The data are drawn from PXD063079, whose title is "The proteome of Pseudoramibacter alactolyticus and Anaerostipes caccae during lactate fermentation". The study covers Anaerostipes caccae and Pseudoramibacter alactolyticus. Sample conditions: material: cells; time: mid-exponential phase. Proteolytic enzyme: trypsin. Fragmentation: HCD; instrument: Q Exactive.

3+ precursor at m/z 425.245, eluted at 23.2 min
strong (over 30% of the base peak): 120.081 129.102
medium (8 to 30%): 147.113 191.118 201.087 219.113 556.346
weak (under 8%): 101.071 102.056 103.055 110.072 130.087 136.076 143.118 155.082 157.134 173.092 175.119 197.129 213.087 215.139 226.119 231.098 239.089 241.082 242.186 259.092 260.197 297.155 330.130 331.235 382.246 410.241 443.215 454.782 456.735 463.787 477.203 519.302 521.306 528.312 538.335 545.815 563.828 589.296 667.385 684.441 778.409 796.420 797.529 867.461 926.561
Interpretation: FAEELKPQALK
Probability: 99%
PTMs: none
Elemental formula: C59H96N14O17
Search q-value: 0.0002
Species: Anaerostipes caccae
Neutral mass: 1272.713 Da
Order not shown by the fragments: P7-Q8
Fragment assignments: Q immonium = 101.071, E immonium = 102.056, F immonium = 120.081, y1-H2O = 129.102, y1-NH3 = 130.087, y1 = 147.113, int AE-CO = 173.092, a2 = 191.118, int AE = 201.087, b2 = 219.113, int PQ = 226.119, int EE-CO = 231.098, int EE-H2O = 241.082, y2-H2O = 242.186, int EE = 259.092, y2 = 260.197, int PQA = 297.155, int AEE = 330.130, y3 = 331.235, int PQAL = 410.241, int AEEL = 443.215, y8-H2O++ = 454.782, y8++ = 463.787, b4 = 477.203, y9-H2O++ = 519.302, y9++ = 528.312, y5 = 556.346, y10++ = 563.828, y6 = 684.441, y7 = 797.529, y8 = 926.561